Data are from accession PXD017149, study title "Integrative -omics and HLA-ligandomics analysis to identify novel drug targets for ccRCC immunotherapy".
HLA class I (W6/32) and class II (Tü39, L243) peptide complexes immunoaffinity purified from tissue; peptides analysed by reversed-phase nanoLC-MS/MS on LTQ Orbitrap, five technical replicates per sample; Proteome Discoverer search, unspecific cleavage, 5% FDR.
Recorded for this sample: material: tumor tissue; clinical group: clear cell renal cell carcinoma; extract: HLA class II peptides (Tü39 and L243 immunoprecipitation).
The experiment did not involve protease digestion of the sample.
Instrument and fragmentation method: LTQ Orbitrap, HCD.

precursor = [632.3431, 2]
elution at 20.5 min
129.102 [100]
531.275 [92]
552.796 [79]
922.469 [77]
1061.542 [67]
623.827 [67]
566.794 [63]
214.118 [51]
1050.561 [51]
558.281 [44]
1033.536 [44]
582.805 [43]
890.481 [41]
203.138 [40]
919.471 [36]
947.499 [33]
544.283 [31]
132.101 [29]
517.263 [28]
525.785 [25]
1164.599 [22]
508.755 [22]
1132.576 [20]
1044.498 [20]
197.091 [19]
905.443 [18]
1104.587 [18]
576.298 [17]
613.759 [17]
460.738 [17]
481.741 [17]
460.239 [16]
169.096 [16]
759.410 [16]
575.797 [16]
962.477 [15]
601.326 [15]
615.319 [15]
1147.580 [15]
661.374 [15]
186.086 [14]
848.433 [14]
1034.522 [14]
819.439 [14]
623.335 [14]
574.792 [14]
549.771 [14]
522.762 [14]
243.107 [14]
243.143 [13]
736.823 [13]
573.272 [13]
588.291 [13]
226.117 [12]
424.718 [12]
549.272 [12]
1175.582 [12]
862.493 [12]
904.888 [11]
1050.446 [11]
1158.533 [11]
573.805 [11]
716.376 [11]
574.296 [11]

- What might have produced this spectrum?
  VNKYRGTAGNAL - confident

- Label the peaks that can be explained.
  b10²⁺ at 531.28, y9 at 922.47, b10 at 1061.54, precursor-NH3²⁺ at 623.83, b11²⁺ at 566.79, b2 at 214.12, y10 at 1050.56, b11-NH3²⁺ at 558.28, y10-NH3 at 1033.54, y11²⁺ at 582.81, b8 at 890.48, y2 at 203.14, b9 at 947.50, y1 at 132.10, y10²⁺ at 525.79, y11 at 1164.60, b11 at 1132.58, b2-NH3 at 197.09, y9-NH3 at 905.44, a11 at 1104.59, y8 at 759.41, y11-NH3 at 1147.58, b5 at 661.37, internal NA at 186.09, y10-NH3 13C at 1034.52, b7 at 819.44, precursor-H2O²⁺ at 623.34, y11-NH3²⁺ 13C at 574.79, b10-NH3²⁺ at 522.76, internal AGN at 243.11, internal NK at 243.14, a8 at 862.49, y11-H2O²⁺ at 573.81, y11-NH3²⁺ at 574.30

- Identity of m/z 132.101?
  m/z 132.101 is identified as y1, representing the last residue (L), charge 1+.

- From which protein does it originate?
  Fibrinogen beta chain (FGB, P02675), residues 372 to 383.